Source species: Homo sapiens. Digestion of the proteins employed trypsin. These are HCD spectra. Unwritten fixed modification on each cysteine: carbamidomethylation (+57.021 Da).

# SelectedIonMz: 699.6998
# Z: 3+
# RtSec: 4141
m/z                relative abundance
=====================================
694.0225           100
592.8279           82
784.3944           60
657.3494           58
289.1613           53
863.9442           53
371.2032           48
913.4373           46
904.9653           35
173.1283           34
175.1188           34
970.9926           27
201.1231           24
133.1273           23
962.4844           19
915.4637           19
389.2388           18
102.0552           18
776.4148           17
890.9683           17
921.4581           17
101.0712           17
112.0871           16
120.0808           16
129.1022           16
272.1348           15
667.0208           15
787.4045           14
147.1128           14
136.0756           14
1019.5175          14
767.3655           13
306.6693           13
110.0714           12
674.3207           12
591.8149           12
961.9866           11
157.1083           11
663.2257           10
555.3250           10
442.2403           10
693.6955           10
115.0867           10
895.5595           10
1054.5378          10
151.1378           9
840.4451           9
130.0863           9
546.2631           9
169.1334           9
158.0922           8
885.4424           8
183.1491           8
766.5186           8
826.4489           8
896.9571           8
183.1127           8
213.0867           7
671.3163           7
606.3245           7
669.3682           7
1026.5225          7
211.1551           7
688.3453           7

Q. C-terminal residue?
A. R = arginine.

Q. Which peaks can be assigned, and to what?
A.
mz,ion
694.0225,precursor-NH3^3+
592.8279,y9^2+
784.3944,b7
657.3494,y10^2+
289.1613,y2
863.9442,y14^2+
371.2032,b3
913.4373,b8
904.9653,b15^2+
175.1188,y1
970.9926,y16^2+
962.4844,y16-NH3^2+
915.4637,y7
102.0552,Imm-E
776.4148,b13^2+
921.4581,y15^2+
101.0712,Imm-Q
112.0871,Imm-R-NH3
120.0808,b2-NH3^2+
272.1348,y2-NH3
787.4045,y6
767.3655,b7-NH3
674.3207,y5
591.8149,b10^2+
961.9866,b16^2+
157.1083,y1-H2O
555.3250,b5
442.2403,b4
693.6955,precursor-H2O^3+
1054.5378,y8-NH3
840.4451,b14^2+
546.2631,y4
158.0922,y1-NH3
885.4424,a8
669.3682,b6
1026.5225,b9

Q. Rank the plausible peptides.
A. RVDALNDEIRQLQQENR 0.99

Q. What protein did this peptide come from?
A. Structural maintenance of chromosomes protein 3 (SMC3, Q9UQE7), residues 796 to 812.

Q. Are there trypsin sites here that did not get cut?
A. It contains 2, located after R1 and R10.

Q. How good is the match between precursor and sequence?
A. The theoretical m/z is 699.6980, which gives an error of +2.5 ppm.

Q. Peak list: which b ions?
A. b3, b4, b5, b6, b7, b8, b9, b10, b13, b14, b15 and b16.